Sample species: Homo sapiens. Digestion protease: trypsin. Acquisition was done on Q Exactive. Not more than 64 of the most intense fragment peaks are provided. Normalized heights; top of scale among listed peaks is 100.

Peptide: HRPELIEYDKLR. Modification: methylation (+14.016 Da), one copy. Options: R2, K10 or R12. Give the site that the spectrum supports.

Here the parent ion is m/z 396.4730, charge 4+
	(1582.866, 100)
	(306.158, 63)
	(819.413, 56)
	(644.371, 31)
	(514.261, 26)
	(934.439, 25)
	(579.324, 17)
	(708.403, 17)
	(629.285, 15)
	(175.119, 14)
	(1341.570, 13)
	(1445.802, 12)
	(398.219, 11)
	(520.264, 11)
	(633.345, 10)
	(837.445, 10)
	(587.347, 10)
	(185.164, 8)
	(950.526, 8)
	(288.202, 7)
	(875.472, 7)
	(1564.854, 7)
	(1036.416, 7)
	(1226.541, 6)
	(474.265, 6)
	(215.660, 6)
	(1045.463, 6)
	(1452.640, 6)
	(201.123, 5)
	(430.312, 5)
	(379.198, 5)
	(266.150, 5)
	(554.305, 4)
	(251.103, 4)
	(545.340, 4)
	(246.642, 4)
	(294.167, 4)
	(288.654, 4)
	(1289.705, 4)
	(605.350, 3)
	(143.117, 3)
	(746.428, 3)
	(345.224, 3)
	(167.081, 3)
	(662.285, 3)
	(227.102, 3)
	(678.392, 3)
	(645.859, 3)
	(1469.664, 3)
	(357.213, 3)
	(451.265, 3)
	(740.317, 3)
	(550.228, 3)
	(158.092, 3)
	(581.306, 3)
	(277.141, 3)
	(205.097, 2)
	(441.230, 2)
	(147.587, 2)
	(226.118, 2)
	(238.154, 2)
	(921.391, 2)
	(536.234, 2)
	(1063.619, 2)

The modified site is K10, giving HRPELIEYDK[Methyl]LR. K10 fits y1 at 175.119 and y2 at 288.202; the alternative, R12, fails to. K10, not R2, is consistent with y9^3 at 398.219, b4 at 520.264 and y5 at 708.403.

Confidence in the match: highly likely
What each peak is: 175.119: y1, 288.202: y2, 430.312: y3, 215.660: y3^2, 545.340: y4, 708.403: y5, 837.445: y6, 950.526: y7, 1063.619: y8, 398.219: y9^3, 1289.705: y10, 1445.802: y11, 294.167: b2, 147.587: b2^2, 520.264: b4, 633.345: b5, 746.428: b6, 875.472: b7, 158.092: y1-NH3, 277.141: b2-NH3, 605.350: a5, 1582.866: precursor